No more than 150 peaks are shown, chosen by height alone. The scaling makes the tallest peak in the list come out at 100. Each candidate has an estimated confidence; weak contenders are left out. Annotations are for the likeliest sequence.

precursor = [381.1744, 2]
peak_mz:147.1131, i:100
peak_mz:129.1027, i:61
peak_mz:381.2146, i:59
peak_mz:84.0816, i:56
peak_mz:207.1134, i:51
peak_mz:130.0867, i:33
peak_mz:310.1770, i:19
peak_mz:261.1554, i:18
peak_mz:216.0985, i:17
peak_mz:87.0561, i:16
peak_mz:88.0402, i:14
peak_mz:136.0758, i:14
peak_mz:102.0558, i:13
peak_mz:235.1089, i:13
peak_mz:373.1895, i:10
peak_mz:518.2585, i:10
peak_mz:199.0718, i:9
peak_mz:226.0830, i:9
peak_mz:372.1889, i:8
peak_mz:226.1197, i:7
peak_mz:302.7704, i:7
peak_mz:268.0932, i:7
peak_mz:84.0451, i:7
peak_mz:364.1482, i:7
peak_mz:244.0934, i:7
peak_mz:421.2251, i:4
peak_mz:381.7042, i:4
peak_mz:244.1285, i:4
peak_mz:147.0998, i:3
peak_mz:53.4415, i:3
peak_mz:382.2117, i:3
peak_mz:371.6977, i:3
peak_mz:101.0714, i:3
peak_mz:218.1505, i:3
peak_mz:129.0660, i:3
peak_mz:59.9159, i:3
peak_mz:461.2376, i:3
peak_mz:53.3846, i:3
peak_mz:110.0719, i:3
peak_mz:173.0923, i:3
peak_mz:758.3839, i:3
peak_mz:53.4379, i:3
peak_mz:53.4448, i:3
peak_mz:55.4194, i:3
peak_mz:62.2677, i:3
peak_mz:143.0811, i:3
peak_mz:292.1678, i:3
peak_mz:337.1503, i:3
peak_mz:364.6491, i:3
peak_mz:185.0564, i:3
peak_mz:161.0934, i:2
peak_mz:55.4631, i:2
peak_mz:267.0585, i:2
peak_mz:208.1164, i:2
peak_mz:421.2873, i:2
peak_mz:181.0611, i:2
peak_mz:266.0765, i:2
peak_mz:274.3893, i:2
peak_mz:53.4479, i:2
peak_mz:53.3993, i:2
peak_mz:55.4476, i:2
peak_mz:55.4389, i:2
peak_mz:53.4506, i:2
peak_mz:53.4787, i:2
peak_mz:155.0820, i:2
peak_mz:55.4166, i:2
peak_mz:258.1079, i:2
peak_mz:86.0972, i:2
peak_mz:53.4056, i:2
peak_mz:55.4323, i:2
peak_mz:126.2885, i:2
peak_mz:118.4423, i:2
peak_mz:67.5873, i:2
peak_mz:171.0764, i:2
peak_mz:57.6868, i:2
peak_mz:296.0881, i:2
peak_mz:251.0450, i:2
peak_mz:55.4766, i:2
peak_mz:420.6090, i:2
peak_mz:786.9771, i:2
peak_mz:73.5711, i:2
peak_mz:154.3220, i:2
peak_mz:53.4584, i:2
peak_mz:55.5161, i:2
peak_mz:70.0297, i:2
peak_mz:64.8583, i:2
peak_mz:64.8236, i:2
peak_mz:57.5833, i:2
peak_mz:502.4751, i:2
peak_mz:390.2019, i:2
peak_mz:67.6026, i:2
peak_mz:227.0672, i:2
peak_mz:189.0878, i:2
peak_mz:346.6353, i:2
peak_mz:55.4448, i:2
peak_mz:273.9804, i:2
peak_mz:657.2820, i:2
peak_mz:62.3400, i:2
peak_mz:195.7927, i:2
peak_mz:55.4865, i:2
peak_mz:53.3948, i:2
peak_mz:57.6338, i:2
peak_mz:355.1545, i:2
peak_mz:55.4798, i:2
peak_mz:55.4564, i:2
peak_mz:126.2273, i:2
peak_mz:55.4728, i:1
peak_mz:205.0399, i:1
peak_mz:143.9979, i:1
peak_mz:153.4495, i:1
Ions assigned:
* 84.0451 = imm(E-H2O)
* 84.0816 = imm(K-NH3)
* 87.0561 = a1
* 102.0558 = imm(E)
* 129.1027 = y1-H2O
* 130.0867 = y1-NH3
* 147.1131 = y1
* 216.0985 = a2
* 226.0830 = b2-H2O
* 227.0672 = b2-NH3
* 244.0934 = b2
* 244.1285 = y2-NH3
* 258.1079 = int(EGA)
* 261.1554 = y2
* 372.1889 = y3-H2O
* 390.2019 = y3
* 461.2376 = y4
* 518.2585 = y5
Ranked matches:
- NEGAENK	0.95
Mass error: -1.2 ppm
Share of listed intensity explained: 48%
Bond coverage: 5 of 6
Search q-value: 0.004
Organism: Drosophila melanogaster
Measured neutral mass: 760.334 Da
Order not shown by the fragments: N1-E2

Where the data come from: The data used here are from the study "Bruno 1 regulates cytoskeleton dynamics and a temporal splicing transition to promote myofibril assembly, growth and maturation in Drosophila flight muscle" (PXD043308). This one is from Drosophila melanogaster. Recorded for this sample: material: flight muscle. The digesting enzyme was trypsin. Spectra from Q Exactive HF, fragmentation method HCD.